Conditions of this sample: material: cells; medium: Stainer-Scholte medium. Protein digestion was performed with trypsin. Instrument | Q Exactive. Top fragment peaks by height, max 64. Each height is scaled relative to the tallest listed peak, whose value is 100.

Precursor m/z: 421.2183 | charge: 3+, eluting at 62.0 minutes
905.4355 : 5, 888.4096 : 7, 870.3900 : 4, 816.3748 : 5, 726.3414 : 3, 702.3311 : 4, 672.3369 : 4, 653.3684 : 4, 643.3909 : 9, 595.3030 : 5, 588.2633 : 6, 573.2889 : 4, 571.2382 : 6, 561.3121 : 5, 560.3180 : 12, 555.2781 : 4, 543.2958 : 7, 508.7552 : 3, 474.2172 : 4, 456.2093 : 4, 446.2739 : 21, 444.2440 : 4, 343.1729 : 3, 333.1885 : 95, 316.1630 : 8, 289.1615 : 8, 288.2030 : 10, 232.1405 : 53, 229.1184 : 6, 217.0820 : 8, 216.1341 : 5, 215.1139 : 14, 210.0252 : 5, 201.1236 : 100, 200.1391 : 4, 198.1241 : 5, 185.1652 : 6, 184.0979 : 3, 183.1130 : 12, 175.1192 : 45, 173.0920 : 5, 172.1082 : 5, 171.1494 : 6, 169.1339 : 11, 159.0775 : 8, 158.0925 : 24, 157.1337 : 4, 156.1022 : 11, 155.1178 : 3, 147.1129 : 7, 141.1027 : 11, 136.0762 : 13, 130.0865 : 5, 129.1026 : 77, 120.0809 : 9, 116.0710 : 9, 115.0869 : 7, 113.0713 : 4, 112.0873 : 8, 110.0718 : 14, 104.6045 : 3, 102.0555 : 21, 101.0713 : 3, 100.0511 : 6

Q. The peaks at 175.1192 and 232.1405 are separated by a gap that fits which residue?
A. Gap 57.0213: glycine (G), residue mass 57.0215.

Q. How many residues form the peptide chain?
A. 11 residues long.

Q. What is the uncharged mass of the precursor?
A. That works out to 1260.633 Da: (m/z − 1.00728) × 3.

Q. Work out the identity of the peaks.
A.
- y1 +R, 175.1192
- y2 +G, 232.1405
- y3 +T, 333.1885
- y4 +L, 446.2739
- y5 +N, 560.3180
- y8 +SEE, 905.4355
- b2 +DI, 229.1184
- b4 +KS, 444.2440
- b5 +E, 573.2889
- b6 +E, 702.3311
- b7 +N, 816.3748
- y1-NH3, 158.0925
- y2-NH3, 215.1139
- y3-NH3, 316.1630
- y6-NH3, 672.3369
- y8-NH3, 888.4096
- y9-NH3^2+, 508.7552
- b5-H2O, 555.2781
- a2, 201.1236
- int(TG), 159.0775
- int(KS-H2O), 198.1241
- int(KS), 216.1341
- int(SE), 217.0820
- int(KSEE), 474.2172
- imm. E, 102.0555
- imm. R-NH3, 112.0873

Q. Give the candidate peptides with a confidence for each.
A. DIKSEENLTGR
Certainty: 99%

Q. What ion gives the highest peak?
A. The ion observed at m/z 201.1236 is a2. It represents the first 2 residues (DI), charge 1+, minus CO.

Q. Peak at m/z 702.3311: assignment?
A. m/z 702.3311 is b6: the first 6 residues (DIKSEE), charge 1+.